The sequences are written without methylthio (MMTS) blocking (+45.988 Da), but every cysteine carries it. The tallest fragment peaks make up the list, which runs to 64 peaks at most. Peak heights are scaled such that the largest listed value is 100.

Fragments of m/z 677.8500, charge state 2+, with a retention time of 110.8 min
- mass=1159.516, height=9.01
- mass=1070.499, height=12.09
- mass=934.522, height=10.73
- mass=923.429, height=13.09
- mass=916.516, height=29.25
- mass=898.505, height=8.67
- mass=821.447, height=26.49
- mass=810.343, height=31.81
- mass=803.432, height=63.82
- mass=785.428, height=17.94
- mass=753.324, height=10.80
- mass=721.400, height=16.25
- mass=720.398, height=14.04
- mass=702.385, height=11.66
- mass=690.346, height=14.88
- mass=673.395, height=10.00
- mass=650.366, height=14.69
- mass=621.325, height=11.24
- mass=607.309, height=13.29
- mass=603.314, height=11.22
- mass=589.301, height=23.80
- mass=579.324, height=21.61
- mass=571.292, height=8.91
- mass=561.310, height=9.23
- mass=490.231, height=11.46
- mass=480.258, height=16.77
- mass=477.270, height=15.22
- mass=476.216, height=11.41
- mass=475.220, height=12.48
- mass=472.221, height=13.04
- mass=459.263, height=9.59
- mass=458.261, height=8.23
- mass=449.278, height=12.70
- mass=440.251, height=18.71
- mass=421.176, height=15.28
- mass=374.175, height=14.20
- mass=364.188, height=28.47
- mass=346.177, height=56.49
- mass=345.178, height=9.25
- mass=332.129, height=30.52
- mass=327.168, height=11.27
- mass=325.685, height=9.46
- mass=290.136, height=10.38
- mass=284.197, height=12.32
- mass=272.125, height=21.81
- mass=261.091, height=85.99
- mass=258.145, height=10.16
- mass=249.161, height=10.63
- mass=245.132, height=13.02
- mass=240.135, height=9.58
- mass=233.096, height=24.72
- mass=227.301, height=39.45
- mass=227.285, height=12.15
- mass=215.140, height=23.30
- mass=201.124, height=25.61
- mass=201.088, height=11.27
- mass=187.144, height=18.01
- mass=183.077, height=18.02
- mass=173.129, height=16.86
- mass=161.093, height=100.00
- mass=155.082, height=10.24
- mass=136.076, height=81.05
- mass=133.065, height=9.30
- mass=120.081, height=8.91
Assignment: LSYLSGVTIMEAA [near certain]
Chemical formula: C60H99N13O20S
Theoretical neutral mass: 1353.6850 Da
Precursor mass error: +0.3 ppm
Intensity explained: 66%
Bonds covered: 9 of 12
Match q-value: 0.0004
Cleavage: one end was not made by the enzyme
Explained peaks: 136.076 imm(Y); 161.093 y2; 173.129 a2; 183.077 internal-EA-H2O; 187.144 internal-TI-CO; 201.088 internal-EA; 201.124 b2; 215.140 internal-TI; 233.096 internal-ME-CO; 240.135 internal-LSG-H2O; 245.132 internal-IM; 258.145 internal-LSG; 261.091 internal-ME; 272.125 y3-H2O; 290.136 y3; 332.129 internal-MEA; 345.178 internal-SGVT; 346.177 b3-H2O; 364.188 b3; 374.175 internal-IME; 421.176 y4; 449.278 a4; 459.263 b4-H2O; 475.220 internal-TIME; 477.270 b4; 603.314 b6-H2O; 621.325 b6; 702.385 b7-H2O; 720.398 b7; 803.432 b8-H2O; 821.447 b8; 916.516 b9-H2O; 934.522 b9

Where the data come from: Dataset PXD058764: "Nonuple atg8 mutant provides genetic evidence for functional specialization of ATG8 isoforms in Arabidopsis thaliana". Derived from Arabidopsis thaliana. The sample: strain: Col-0; material: seedlings, 7-day-old; extract: streptavidin pull-down of biotinylated proteins, on-bead trypsin digest. The proteins had been digested by trypsin. Instrument = Orbitrap Exploris 480; fragmentation = HCD.